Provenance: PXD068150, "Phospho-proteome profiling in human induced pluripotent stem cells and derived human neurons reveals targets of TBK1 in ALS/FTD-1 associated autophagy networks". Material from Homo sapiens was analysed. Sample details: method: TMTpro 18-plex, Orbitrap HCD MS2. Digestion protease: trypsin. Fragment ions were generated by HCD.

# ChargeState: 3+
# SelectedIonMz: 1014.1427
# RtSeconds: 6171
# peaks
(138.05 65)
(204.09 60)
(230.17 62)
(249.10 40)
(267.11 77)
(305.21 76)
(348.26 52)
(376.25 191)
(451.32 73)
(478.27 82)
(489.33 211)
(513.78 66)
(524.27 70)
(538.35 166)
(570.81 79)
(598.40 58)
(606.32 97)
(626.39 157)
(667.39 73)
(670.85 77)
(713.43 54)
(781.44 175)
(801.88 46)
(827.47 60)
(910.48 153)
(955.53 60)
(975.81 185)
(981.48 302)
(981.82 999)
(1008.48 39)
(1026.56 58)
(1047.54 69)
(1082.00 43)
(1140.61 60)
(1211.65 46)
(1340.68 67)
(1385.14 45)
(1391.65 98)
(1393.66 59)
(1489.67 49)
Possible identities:
1) (+304.21)-ALHSNQANAELT(+79.97)DDEHENESK(+304.21), probability 99%
Mods: a TMTpro tag on the N-terminus, phosphorylation on T12 and a TMTpro tag on K21; Chemical formula: C110[13C]14H197N32[15N]4O50P; Monoisotopic mass: 3039.4068 Da; Precursor mass error: -0.2 ppm; Cleavages seen: 16 of 20; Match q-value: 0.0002; Protein match: Centrosomal protein of 162 kDa (CEP162, Q5TB80); Protein's organism: Homo sapiens; Residues whose order the peaks leave open: L11-E15
Peak annotations: 249.10: int. EH-H2O, 267.11: int. EH, 305.21: intact tag, 348.26: a1, 376.25: b1, 451.32: y1, 478.27: b6^2, 489.33: b2, 513.78: b7^2, 524.27: y6^2, 538.35: y2, 570.81: b8^2, 598.40: a3, 606.32: b9^2, 626.39: b3, 667.39: y3, 670.85: b10^2, 713.43: b4, 781.44: y4, 801.88: y11-H3PO4^2, 827.47: b5, 910.48: y5, 955.53: b6, 981.48: parent-H3PO4^3, 981.82: parent-H3PO4^3 M+1, 1026.56: b7, 1047.54: y6, 1140.61: b8, 1211.65: b9, 1340.68: b10, 1489.67: y10-H3PO4